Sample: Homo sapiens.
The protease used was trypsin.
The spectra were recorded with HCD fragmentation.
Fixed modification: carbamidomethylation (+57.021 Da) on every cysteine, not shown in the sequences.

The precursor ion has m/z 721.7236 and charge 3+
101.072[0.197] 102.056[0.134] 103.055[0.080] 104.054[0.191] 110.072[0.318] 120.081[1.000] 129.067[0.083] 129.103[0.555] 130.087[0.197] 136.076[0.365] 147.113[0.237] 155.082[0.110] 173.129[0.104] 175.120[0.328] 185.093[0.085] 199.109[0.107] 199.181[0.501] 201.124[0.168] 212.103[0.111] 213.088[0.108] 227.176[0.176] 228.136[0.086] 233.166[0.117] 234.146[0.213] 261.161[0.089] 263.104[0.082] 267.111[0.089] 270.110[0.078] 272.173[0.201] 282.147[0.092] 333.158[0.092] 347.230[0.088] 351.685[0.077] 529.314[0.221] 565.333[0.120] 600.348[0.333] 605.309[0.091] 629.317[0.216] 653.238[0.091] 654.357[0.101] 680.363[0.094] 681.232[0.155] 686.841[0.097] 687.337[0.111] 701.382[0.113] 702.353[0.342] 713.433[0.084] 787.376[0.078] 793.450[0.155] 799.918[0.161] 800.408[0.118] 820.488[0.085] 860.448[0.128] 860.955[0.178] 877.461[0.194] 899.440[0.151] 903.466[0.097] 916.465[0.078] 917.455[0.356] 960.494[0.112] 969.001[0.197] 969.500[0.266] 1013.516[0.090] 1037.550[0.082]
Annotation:
102.056 Imm-E
110.072 Imm-H
120.081 Imm-F
129.103 y1-H2O
130.087 y1-NH3
136.076 Imm-Y
147.113 y1
199.181 a2
201.124 y4-NH3 2+
227.176 b2
234.146 y2
263.104 internal DF
347.230 y3
565.333 y5
629.317 b11 2+
680.363 y6
701.382 y13 2+
793.450 y7
799.918 b14 2+
860.955 y15 2+
960.494 y17-NH3 2+
969.001 y17 2+
969.500 y17 2+ isotope
Best match: LLTDYRGHTAEILDFALSK
Match confidence: firm
Protein: Angio-associated migratory cell protein (AAMP, Q13685)
Residues: 392-410
Taxon: Homo sapiens
Precursor neutral mass: 2162.149 Da
Order taken from the database: T3-D4, Y5-R6, G7-E11, F15-A16